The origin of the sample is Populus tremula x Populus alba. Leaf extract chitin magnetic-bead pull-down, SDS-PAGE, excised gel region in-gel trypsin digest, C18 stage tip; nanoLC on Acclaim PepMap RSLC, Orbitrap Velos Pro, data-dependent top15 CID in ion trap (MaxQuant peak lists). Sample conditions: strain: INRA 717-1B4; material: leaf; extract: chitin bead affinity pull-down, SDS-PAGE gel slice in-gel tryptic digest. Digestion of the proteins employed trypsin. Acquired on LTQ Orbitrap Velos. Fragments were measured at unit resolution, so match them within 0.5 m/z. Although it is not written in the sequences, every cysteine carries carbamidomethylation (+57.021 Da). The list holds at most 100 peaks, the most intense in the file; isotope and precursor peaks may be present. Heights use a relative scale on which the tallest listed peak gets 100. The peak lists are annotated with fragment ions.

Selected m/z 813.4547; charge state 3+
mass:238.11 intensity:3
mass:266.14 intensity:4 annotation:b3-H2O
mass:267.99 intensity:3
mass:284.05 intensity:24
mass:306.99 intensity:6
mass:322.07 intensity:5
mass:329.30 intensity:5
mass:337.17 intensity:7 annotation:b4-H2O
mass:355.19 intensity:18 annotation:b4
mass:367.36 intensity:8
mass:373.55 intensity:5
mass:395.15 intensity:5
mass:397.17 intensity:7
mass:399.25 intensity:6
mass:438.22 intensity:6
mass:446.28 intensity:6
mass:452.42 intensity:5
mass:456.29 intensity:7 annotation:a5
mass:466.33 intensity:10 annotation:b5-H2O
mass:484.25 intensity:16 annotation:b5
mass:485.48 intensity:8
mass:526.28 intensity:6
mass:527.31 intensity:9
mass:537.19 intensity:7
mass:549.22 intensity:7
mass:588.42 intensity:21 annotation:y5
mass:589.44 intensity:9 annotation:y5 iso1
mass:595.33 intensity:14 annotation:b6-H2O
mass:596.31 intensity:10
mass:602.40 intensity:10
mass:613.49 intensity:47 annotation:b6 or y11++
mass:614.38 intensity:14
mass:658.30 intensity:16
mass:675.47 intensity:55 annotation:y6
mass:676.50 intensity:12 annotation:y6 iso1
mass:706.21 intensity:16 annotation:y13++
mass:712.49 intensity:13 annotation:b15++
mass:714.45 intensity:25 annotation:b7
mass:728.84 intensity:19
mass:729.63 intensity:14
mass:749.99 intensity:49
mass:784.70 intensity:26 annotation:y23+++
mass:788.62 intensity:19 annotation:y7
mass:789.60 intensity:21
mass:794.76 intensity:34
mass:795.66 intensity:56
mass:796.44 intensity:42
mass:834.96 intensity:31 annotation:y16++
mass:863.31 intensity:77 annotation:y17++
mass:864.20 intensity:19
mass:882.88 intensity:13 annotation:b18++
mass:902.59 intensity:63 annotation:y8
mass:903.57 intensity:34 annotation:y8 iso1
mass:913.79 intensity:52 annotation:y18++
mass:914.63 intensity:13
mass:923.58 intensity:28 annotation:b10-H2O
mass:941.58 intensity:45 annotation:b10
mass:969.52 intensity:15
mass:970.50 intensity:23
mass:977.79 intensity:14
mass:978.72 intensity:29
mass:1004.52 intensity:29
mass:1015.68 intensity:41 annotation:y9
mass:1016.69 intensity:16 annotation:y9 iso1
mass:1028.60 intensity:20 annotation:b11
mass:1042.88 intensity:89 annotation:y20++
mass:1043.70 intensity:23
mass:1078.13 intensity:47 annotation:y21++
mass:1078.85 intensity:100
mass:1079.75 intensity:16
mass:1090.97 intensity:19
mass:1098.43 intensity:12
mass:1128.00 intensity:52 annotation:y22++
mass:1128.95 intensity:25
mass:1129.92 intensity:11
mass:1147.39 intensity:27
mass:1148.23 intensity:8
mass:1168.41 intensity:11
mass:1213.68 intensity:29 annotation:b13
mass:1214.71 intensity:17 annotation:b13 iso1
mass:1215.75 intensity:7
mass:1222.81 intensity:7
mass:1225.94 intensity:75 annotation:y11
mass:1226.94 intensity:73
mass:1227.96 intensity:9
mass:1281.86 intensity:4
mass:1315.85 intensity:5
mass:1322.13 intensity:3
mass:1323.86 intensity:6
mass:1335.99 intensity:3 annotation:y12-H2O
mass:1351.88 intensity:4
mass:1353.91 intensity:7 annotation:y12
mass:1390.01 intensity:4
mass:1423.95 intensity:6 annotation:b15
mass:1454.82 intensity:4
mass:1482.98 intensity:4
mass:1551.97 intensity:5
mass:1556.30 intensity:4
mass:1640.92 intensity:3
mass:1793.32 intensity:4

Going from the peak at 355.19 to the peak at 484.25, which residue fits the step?
The two peaks differ by 129.06; this matches glutamate (E), residue mass 129.04.

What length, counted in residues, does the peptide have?
24 residues in total.

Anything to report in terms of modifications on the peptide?
No reportable modification.

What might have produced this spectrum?
1) SPVAEETGGLSGKPLLNLSTNILK	near certain, 99%

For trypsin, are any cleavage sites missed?
No site was missed.

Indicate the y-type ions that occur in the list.
y5, y6, y7, y8, y9, y11, y12, y13, y16, y17, y18, y20, y21, y22 and y23.